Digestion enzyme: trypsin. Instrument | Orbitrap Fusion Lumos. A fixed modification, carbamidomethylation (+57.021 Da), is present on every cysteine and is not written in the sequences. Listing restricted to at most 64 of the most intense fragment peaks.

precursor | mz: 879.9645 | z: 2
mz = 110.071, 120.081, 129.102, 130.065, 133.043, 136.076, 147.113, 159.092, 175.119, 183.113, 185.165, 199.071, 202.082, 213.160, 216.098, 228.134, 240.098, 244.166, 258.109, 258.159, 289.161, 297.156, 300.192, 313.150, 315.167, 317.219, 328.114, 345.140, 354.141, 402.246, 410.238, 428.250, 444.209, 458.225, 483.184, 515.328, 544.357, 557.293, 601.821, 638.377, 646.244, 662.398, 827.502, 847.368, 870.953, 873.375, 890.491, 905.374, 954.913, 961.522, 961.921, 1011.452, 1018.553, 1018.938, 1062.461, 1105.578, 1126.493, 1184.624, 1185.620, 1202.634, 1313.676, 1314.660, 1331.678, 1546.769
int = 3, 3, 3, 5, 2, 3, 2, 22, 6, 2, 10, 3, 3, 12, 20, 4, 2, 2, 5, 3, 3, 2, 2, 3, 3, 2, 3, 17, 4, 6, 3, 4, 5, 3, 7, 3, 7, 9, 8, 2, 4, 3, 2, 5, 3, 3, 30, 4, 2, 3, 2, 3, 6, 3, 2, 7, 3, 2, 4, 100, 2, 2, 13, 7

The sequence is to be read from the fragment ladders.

Precursor (2+) at m/z 879.9645: neutral mass 1757.914 Da.

y ions: C-terminus first, starting mass water plus a proton (19.018):
y1 175.119: +156.101 = R
y2 289.161: +114.042 = N
y3 402.246: +113.085 = L/I
y4 515.328: +113.082 = L/I
y5 662.398: +147.070 = F
y7 890.491: +228.093 = a gap consistent with D + L/I, or E + V, or M + P, or N + N
y8 961.522: +71.031 = A
y9 1018.553: +57.031 = G
y10 1105.578: +87.025 = S
y11 1202.634: +97.056 = P
y12 1331.678: +129.044 = E
y14 1546.769: +215.091 = a gap consistent with N + T, or Q + S
Difference between MH+ and the last y ion: 212.15 = a gap consistent with L/I + V

Stepping through the b ions from the N-terminus, beginning from a proton (1.007):
b2 213.160: +212.153 = a gap consistent with L/I + V
b3 300.192: +87.032 = S
b4 428.250: +128.058 = Q
b5 557.293: +129.043 = E

Sequence with mass gaps: [212.153 Da]SQEPSGA[228.093 Da]FLLNR. Read L as L or I.

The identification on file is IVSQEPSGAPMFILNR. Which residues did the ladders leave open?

IV accounts for the 212.153 gap (calc. 212.152).
PM accounts for the 228.093 gap (calc. 228.093).
Calculated mass 1757.913 Da; observed 1757.914 Da.

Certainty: high
Interpreted peaks:
- Imm-F, 120.081
- y1, 175.119
- a2, 185.165
- b2, 213.160
- internal SQ, 216.098
- internal LN, 228.134
- internal QE-H2O, 240.098
- internal QE, 258.109
- y2, 289.161
- internal VSQ-H2O, 297.156
- b3, 300.192
- internal PSGA, 313.150
- internal VSQ, 315.167
- internal SQE, 345.140
- y3, 402.246
- b4-H2O, 410.238
- b4, 428.250
- internal VSQE, 444.209
- y4, 515.328
- b5, 557.293
- y11++, 601.821
- y5, 662.398
- precursor-H2O++, 870.953
- y7, 890.491
- y8, 961.522
- y9, 1018.553
- y10, 1105.578
- y11-H2O, 1184.624
- y11, 1202.634
- y12-H2O, 1313.676
- y12-NH3, 1314.660
- y12, 1331.678
- y14, 1546.769